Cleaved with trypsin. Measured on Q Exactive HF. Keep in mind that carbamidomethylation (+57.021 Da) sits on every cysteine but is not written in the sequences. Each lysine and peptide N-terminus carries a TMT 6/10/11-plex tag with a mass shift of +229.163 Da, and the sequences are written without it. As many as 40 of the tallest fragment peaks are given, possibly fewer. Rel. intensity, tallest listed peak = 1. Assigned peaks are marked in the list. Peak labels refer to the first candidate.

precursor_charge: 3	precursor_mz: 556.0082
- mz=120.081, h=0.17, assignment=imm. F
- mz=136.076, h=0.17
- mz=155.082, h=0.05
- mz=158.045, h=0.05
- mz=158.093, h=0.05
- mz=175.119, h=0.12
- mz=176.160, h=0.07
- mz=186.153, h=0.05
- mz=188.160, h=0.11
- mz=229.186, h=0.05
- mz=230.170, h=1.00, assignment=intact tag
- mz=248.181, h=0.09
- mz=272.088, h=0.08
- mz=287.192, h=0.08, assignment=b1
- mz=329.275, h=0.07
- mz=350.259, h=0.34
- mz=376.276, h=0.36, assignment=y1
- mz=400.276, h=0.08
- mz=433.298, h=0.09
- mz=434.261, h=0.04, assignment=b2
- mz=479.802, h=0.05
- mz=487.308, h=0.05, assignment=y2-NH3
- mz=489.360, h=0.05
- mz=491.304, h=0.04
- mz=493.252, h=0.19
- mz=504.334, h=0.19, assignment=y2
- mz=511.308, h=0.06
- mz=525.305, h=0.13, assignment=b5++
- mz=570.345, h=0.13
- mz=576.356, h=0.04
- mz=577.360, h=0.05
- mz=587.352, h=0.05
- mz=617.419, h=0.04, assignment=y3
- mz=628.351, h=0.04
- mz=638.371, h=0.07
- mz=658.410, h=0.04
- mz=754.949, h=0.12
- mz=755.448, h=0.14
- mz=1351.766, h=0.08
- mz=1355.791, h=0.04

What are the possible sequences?
GFKEEIQK, 99%